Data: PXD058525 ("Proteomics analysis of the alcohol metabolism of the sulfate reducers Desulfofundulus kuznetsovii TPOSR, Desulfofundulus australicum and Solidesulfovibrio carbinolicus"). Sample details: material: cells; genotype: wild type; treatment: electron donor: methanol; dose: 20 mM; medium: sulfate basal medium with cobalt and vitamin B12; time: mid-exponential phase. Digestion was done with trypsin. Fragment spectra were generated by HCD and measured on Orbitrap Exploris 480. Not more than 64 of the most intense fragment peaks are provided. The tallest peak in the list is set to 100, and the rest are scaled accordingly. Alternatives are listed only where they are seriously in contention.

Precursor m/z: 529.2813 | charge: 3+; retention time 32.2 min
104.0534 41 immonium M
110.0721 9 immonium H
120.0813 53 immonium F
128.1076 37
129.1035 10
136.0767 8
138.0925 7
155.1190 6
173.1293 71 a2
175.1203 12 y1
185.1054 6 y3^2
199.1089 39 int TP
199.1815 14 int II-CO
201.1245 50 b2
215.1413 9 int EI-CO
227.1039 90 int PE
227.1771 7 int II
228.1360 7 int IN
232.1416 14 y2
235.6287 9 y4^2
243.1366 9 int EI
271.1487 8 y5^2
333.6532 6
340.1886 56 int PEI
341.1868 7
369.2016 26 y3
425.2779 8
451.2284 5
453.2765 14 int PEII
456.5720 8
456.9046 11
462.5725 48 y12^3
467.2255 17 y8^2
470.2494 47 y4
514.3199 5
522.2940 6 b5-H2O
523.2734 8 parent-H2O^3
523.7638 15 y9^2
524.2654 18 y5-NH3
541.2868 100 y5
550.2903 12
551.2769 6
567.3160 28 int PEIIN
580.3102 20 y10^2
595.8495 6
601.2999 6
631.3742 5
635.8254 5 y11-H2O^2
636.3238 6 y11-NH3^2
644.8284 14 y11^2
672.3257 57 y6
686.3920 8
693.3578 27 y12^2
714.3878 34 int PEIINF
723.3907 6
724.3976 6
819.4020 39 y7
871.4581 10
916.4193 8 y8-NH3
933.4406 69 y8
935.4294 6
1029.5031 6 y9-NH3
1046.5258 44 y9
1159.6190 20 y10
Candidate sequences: {"VTPEIINFMATHGR": "firm, 99%"}
Modified residues: none | Molecular formula: C70H112N20O20S | Monoisotopic mass: 1584.8082 Da | Backbone bonds with an ion: 12 of 13 | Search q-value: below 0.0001 | Protein match: Riboflavin biosynthesis protein RibBA (ribBA, A0A4P6HU99) | Protein positions: 40-53 | Neutral mass: 1584.822 Da | Order not shown by the fragments: V1-T2